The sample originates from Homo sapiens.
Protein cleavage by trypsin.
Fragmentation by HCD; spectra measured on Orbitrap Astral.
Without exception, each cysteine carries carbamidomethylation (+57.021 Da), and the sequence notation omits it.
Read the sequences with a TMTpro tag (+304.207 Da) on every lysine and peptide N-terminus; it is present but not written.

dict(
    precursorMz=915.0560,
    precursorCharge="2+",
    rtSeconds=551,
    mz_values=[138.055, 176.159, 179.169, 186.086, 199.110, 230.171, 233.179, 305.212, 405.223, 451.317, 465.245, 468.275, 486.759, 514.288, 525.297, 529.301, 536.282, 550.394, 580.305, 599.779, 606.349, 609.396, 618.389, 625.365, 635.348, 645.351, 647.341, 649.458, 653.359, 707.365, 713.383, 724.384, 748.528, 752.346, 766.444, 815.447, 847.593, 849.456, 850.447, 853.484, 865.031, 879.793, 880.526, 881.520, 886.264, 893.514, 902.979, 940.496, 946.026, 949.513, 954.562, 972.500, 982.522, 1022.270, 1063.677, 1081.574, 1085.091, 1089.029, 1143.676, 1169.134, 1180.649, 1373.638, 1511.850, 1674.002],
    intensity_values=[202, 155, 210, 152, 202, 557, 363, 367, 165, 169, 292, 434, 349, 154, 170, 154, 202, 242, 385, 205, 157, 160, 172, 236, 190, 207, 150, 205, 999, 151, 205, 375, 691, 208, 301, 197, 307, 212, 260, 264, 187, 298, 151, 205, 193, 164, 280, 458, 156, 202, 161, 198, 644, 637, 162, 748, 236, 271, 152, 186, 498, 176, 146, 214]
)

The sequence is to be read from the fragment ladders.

A precursor at m/z 915.0560 with charge 2+ means a neutral mass of 1828.097 Da.

Beginning at water plus a proton (19.018), read the y ions from the C-terminus:
y1 451.317: +432.299 = K(+304.21)
y2 550.394: +99.077 = V
y3 649.458: +99.064 = V
y4 748.528: +99.070 = V
y5 847.593: +99.065 = V
y7 1063.677: +216.084 = a mass that would fit D + T, or E + S
Interval from the last y ion to the full peptide (MH+): 765.43 = an unassigned stretch

Series: b; read from: N-terminus; start: a proton (1.007):
b1 468.275: +467.268 = Y with the terminal +304.21
b2 525.297: +57.022 = G
b3 653.359: +128.062 = Q
b4 766.444: +113.085 = L/I
b5 853.484: +87.040 = S
b6 982.522: +129.038 = E
b7 1081.574: +99.052 = V
b8 1180.649: +99.075 = V
Remaining mass between the last b ion and MH+ - H2O: 630.45 = an unassigned stretch

Match: YGQISEVVVVK, calculated mass 1828.096 Da. Note that the steps do not separate L from I.

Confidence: confident
Assignments:
y1	451.32
y2	550.39
y3	649.46
y4	748.53
y5	847.59
y7	1063.68
b1	468.28
b2	525.30
b3	653.36
b4	766.44
b5	853.48
b6	982.52
b7	1081.57
b8	1180.65
b3-H2O	635.35
a3	625.37